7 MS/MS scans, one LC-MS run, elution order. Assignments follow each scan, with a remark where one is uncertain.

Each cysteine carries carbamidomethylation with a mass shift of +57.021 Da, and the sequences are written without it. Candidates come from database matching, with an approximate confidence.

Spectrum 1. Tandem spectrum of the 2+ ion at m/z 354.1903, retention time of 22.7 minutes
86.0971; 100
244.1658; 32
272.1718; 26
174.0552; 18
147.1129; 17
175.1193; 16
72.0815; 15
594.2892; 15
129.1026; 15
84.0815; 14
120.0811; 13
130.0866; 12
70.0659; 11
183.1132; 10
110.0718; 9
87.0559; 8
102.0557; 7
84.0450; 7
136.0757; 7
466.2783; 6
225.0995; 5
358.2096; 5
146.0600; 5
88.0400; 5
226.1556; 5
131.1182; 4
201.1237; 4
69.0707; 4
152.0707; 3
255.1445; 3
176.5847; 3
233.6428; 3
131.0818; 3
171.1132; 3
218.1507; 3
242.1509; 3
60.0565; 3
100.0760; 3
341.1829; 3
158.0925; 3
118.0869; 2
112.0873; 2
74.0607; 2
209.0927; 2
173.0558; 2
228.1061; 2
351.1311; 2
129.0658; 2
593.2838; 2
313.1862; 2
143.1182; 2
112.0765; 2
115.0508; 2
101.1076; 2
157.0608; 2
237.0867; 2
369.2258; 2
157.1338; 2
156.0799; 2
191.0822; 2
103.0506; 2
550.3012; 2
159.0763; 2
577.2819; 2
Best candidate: none found

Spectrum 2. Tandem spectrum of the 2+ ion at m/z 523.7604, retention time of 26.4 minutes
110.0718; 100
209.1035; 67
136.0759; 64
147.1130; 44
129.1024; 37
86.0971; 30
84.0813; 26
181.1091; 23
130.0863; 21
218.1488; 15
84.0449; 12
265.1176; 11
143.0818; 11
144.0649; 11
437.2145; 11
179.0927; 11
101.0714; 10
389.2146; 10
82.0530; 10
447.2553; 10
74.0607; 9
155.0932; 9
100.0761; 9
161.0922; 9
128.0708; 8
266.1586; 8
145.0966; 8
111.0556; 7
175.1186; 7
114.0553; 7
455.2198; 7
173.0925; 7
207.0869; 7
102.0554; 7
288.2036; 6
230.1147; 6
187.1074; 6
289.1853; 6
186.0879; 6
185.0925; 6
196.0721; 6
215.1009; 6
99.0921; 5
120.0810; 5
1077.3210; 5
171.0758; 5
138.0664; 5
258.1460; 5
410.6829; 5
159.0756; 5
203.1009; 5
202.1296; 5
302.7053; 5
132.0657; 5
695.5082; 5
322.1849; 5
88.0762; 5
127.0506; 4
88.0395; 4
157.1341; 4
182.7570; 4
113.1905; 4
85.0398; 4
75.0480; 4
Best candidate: no confident match

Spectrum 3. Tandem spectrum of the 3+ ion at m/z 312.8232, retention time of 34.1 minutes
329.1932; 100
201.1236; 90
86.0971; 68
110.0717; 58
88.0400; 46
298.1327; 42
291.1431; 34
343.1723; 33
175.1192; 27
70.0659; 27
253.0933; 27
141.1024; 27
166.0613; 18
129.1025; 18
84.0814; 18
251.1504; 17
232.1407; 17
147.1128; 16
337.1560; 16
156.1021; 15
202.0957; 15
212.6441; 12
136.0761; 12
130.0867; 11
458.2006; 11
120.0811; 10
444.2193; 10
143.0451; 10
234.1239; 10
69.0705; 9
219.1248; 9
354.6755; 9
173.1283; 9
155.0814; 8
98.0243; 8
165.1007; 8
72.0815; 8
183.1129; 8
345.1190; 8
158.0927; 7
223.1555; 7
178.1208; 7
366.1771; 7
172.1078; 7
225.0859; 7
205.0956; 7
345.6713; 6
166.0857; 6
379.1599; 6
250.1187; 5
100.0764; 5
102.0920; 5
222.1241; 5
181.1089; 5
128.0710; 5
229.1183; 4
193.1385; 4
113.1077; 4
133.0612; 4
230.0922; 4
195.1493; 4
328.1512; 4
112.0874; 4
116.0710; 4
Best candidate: no peptide assigned

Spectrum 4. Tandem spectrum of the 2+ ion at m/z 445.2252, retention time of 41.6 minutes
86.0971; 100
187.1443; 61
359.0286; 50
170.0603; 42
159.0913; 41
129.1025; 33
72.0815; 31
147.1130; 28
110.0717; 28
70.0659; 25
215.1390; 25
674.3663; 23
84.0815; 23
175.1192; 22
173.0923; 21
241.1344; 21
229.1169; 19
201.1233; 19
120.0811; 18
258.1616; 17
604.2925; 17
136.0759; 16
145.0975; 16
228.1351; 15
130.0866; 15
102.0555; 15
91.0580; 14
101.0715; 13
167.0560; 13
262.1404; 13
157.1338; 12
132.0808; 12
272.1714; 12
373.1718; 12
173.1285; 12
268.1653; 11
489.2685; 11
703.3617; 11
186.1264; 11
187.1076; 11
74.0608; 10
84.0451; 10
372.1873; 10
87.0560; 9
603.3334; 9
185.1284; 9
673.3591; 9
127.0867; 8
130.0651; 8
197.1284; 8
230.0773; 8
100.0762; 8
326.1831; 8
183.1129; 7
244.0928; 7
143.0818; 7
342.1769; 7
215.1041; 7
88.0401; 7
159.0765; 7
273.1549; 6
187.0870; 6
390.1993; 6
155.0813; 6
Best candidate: WVDVQDK [98%]
Interpreted peaks:
86.0971; 100 (?)
187.1443; 61 (?)
359.0286; 50 (?)
170.0603; 42 (?)
159.0913; 41 (immonium W)
129.1025; 33 (y1-H2O)
72.0815; 31 (immonium V)
147.1130; 28 (y1)
110.0717; 28 (?)
70.0659; 25 (?)
215.1390; 25 (?)
674.3663; 23 (?)
84.0815; 23 (immonium K-NH3)
175.1192; 22 (?)
173.0923; 21 (?)
241.1344; 21 (?)
229.1169; 19 (?)
201.1233; 19 (?)
120.0811; 18 (?)
258.1616; 17 (a2)
604.2925; 17 (y5)
136.0759; 16 (?)
145.0975; 16 (?)
228.1351; 15 (?)
130.0866; 15 (y1-NH3)
102.0555; 15 (?)
91.0580; 14 (?)
101.0715; 13 (immonium Q)
167.0560; 13 (?)
262.1404; 13 (y2)
157.1338; 12 (?)
132.0808; 12 (?)
272.1714; 12 (?)
373.1718; 12 (y3-NH3)
173.1285; 12 (?)
268.1653; 11 (?)
489.2685; 11 (y4)
703.3617; 11 (y6)
186.1264; 11 (?)
187.1076; 11 (?)
74.0608; 10 (?)
84.0451; 10 (immonium Q-NH3)
372.1873; 10 (y3-H2O)
87.0560; 9 (?)
603.3334; 9 (?)
185.1284; 9 (?)
673.3591; 9 (?)
127.0867; 8 (?)
130.0651; 8 (?)
197.1284; 8 (?)
230.0773; 8 (?)
100.0762; 8 (?)
326.1831; 8 (?)
183.1129; 7 (?)
244.0928; 7 (?)
143.0818; 7 (?)
342.1769; 7 (?)
215.1041; 7 (?)
88.0401; 7 (immonium D)
159.0765; 7 (?)
273.1549; 6 (?)
187.0870; 6 (?)
390.1993; 6 (y3)
155.0813; 6 (?)

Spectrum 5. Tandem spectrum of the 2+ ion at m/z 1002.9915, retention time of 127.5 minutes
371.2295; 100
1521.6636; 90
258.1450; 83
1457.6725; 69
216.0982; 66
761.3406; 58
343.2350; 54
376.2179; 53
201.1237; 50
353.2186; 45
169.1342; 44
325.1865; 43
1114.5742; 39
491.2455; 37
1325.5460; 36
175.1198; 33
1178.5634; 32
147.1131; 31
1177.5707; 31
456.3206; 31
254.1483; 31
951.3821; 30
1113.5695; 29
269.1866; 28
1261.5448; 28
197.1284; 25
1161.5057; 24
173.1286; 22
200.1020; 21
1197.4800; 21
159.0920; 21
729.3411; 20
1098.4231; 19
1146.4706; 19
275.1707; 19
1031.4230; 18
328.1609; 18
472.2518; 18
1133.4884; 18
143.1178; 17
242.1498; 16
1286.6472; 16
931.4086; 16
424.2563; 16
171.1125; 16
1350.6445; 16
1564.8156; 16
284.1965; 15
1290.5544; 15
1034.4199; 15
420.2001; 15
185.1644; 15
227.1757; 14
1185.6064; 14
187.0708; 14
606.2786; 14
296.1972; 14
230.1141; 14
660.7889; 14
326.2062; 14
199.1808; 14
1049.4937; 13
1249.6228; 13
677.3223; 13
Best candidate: none found

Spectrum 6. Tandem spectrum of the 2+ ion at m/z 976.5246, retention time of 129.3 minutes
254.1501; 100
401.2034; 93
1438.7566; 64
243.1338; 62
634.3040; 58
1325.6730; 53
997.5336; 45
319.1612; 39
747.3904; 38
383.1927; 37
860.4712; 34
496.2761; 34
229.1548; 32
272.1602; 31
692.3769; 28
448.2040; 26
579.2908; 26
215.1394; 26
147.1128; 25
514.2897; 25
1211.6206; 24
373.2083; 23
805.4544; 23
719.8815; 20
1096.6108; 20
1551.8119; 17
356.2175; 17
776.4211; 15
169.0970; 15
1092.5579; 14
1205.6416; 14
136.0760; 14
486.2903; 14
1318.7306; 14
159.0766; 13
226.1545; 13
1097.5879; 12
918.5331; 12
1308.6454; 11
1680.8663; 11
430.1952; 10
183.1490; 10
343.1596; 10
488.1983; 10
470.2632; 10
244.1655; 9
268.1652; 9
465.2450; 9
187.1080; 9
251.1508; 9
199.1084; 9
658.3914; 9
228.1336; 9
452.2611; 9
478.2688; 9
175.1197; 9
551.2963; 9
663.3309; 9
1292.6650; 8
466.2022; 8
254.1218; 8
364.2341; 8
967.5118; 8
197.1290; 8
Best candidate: unknown

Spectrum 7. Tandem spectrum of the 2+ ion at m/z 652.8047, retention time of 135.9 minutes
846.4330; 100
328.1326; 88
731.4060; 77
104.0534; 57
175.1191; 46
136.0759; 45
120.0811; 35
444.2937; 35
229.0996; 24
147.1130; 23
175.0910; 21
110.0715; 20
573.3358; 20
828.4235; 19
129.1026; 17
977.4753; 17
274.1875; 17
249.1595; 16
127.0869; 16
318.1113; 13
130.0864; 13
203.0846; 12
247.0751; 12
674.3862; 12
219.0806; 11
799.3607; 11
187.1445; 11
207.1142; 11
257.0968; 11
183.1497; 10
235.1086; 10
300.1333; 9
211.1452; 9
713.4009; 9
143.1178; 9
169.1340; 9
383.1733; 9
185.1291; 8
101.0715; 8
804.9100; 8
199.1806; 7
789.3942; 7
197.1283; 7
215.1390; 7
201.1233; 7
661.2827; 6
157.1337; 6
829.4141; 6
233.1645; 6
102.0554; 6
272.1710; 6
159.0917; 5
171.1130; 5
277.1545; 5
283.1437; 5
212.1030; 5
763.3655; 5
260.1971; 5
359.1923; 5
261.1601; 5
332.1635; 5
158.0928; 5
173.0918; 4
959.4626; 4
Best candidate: unidentified

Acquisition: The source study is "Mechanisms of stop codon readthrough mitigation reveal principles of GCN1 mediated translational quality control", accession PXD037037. Species in the dataset: Caenorhabditis elegans and Homo sapiens. The digest was prepared with trypsin. These are HCD spectra acquired on Q Exactive HF.